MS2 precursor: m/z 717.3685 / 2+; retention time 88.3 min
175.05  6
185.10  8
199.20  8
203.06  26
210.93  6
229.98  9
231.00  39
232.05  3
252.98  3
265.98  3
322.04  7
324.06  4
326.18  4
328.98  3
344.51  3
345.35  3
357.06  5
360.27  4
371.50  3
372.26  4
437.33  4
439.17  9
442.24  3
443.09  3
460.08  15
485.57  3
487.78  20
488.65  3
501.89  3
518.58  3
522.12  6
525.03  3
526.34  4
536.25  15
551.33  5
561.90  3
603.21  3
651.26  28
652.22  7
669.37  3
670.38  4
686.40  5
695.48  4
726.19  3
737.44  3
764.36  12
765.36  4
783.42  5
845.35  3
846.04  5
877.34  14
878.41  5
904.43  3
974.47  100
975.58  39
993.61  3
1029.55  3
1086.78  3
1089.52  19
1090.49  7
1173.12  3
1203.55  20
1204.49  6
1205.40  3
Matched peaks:
175.05: y1
203.06: a2
231.00: b2
322.04: y2
439.17: y7 2+
460.08: b4
487.78: y8 2+
536.25: y4
651.26: y5
764.36: y6
783.42: b7
877.34: y7
878.41: y7 M+1
974.47: y8
975.58: y8 M+1
1089.52: y9
1090.49: y9 M+1
1203.55: y10
1204.49: y10 M+1
Top candidate: TENDPLIDTIFR - high, 99%
Mass error: +1.8 ppm
Bonds covered: 9 of 11
Order not fixed by the main ion series: T1-E2, T9-I10

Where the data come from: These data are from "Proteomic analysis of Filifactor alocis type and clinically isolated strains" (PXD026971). Species: Filifactor alocis. Conditions of this sample: material: cells; medium: fastidious anaerobe agar; time: 3 days; extract: tryptic digest (PreOmics iST). Digest: trypsin. Acquired on Orbitrap Fusion with HCD. Fragment tolerance: 0.5 m/z.